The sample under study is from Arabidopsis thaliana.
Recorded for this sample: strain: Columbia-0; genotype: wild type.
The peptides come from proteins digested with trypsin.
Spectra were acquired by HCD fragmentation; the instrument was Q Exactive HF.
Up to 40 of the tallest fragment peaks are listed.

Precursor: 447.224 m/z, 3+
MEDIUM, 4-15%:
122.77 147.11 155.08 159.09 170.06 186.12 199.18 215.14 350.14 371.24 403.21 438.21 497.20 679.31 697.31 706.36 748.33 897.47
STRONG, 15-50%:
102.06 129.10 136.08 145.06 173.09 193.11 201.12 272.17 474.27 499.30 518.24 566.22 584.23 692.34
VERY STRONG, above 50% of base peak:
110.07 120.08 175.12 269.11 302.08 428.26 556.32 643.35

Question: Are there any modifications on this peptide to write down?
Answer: No.

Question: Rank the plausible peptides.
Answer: HMPMSLSGAGPVR
Estimated probability: 0.99
Alternative assignments: n/a

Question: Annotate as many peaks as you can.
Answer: 110.07 (immonium H), 145.06 (SG internal), 155.08 (GP internal), 175.12 (y_1), 186.12 (y_3++), 201.12 (SL internal), 269.11 (b_2), 371.24 (y_3), 428.26 (y_4), 497.20 (b_4), 499.30 (y_5), 556.32 (y_6), 566.22 (b_5-H2O), 584.23 (b_5), 643.35 (y_7), 679.31 (b_6-H2O), 697.31 (b_6)